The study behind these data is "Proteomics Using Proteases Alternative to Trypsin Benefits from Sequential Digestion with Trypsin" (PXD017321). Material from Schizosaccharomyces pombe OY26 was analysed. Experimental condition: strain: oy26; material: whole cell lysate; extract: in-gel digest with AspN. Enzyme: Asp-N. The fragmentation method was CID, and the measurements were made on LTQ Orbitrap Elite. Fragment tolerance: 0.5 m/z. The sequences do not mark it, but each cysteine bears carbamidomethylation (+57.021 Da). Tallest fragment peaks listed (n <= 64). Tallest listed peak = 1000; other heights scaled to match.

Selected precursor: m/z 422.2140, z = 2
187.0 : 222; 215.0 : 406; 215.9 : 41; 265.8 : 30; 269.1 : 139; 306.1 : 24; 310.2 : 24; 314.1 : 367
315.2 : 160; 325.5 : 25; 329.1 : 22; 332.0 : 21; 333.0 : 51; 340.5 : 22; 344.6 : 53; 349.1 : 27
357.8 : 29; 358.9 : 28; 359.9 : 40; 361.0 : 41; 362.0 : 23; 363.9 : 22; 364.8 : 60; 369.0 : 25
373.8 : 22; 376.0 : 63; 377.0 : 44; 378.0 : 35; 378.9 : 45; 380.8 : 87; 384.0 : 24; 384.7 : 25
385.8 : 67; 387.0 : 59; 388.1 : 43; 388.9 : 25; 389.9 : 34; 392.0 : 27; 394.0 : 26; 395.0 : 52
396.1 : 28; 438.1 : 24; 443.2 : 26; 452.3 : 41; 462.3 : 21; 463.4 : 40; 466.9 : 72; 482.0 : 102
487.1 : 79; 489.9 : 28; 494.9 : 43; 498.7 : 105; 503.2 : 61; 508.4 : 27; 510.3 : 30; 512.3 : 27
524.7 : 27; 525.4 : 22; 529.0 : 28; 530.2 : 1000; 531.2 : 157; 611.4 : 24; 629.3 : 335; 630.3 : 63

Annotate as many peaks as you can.
187.0 is a2, 215.0 is b2, 314.1 is b3, 530.2 is y5, 531.2 is y5 iso1, 629.3 is y6, 630.3 is y6 iso1

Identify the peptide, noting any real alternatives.
DVVPNKDG (prob. 0.99)

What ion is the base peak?
The annotation at m/z 530.2 is y5, which stands for the last 5 residues (PNKDG), charge 1+.

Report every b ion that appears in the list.
b2 and b3.

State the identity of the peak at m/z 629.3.
m/z 629.3: y6, the last 6 residues (VPNKDG), charge 1+.

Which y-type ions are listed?
y5 and y6.